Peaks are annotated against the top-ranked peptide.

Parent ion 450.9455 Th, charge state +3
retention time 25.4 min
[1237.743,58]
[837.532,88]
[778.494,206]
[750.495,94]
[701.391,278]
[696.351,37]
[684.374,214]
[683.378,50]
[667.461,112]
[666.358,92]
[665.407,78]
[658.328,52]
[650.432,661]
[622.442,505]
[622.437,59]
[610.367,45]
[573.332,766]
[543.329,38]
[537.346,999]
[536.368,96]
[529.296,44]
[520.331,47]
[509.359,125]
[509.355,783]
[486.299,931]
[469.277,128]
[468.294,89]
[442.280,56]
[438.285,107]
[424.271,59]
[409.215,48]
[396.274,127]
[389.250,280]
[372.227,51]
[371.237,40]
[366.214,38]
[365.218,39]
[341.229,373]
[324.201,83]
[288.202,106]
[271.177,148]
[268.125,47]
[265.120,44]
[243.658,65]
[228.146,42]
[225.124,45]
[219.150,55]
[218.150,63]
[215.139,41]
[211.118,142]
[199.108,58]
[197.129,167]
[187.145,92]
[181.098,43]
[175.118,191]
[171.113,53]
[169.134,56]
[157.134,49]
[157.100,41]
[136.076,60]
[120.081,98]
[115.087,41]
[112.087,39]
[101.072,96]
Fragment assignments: 101.072 is Imm-Q, 112.087 is Imm-R-NH3, 157.134 is a2, 169.134 is int PV-CO, 171.113 is int PT-CO, 175.118 is y1, 181.098 is int PT-H2O, 187.145 is int TI-CO, 197.129 is int PV, 199.108 is int PT, 215.139 is int TI, 228.146 is int AR, 243.658 is y4++, 271.177 is y2-NH3, 288.202 is y2, 324.201 is b3-NH3, 341.229 is b3, 371.237 is y3-H2O, 372.227 is y3-NH3, 389.250 is y3, 438.285 is b4, 468.294 is y4-H2O, 469.277 is y4-NH3, 486.299 is y4, 509.355 is a5, 520.331 is b5-NH3, 537.346 is b5, 573.332 is y5, 610.367 is y11-H2O++, 622.437 is a6, 650.432 is b6, 683.378 is y6-H2O, 684.374 is y6-NH3, 701.391 is y6, 750.495 is a7, 778.494 is b7, 1237.743 is y11
Shortlist:
1. LARPVLQSPTIR - almost certain
Molecular formula: C60H107N19O16; Mass error: +0.3 ppm; Share of listed intensity explained: 77%; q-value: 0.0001; Protein: Kallikrein-4 (KLK4, G1SPK1); Residues: 125-136; Protein's organism: Oryctolagus cuniculus; Precursor neutral mass: 1349.815 Da; Stretches of unproven order: A2-R3

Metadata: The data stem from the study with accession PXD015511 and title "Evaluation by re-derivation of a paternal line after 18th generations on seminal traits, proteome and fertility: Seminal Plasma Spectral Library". The sample comes from Oryctolagus cuniculus. The study asks whether 18 generations of selection for daily weight gain in a paternal rabbit line changed semen traits, the seminal plasma and sperm proteome, and fertility, by comparing two groups re-derived from vitrified embryos. These runs form a spectral library: a pool of seminal plasma from both groups, split into gel slices and run in data-dependent mode to support later SWATH quantification. Sample conditions: strain: paternal line R; material: seminal plasma; extract: 1D SDS-PAGE gel slices, in-gel trypsin digest. The proteins had been digested by trypsin. The mass spectrometer was TripleTOF 5600.